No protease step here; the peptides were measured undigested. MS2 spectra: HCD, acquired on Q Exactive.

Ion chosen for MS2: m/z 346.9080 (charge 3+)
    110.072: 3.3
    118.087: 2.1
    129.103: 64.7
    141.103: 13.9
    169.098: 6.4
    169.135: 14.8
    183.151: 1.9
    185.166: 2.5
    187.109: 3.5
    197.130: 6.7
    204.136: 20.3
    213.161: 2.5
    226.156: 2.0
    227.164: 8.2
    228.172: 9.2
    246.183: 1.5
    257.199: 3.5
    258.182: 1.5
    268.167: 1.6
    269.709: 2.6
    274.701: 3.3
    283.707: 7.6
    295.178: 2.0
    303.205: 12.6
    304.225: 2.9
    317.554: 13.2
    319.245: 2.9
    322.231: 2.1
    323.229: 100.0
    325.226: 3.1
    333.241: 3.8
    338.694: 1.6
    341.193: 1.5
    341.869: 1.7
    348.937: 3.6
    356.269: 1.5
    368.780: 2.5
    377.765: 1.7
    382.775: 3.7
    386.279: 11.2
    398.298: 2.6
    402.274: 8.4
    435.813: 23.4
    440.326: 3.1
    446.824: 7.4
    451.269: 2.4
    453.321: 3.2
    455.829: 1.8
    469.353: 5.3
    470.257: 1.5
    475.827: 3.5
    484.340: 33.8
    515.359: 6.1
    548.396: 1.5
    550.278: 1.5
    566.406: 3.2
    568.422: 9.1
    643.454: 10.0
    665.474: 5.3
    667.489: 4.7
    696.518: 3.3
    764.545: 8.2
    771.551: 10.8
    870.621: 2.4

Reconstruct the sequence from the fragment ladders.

From precursor m/z 346.9080 and charge 3+, the neutral mass comes to 1037.702 Da.

The y ladder begins at 19.018 (water plus a proton) and is read from the C-terminus:
y2 204.136: +185.118 = a gap (could be G + K, in either order)
y3 303.205: +99.069 = V
y4 402.274: +99.069 = V
y5 515.359: +113.085 = L/I
y6 643.454: +128.095 = K
y7 771.551: +128.097 = K
y8 870.621: +99.070 = V
Difference between MH+ and the last y ion: 168.09 = a gap (could be A + P, in either order)

b ions read from the N-terminal end; the starting point is a proton (1.007):
b2 169.098: +168.091 = a gap (could be A + P, in either order)
b3 268.167: +99.069 = V

Result: [gap 168.091]VKKLVV[gap 185.118], incomplete where a mass is shown. L is written for L/I.

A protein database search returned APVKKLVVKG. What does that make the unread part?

168.091 = AP (calculated 168.090)
185.118 = KG (calculated 185.116)
Total: 1037.696 Da calculated, 1037.702 Da from the precursor.

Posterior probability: 99%
Ion assignments:
mz,ion
323.229,y9 3+
484.340,y9 2+
435.813,y8 2+
204.136,y2
141.103,a2
303.205,y3
386.279,y7 2+
771.551,y7
643.454,y6
402.274,y4
169.098,b2
515.359,y5
665.474,int(PVKKLV)
469.353,int(VKKL)
475.827,y9-NH3 2+
187.109,y2-NH3
453.321,int(PVKK)
566.406,int(PVKKL)
325.226,int(PVK)
440.326,int(KLVV)
870.621,y8
322.231,y6 2+
377.765,y7-NH3 2+
268.167,b3
258.182,y5 2+
356.269,int(VKK)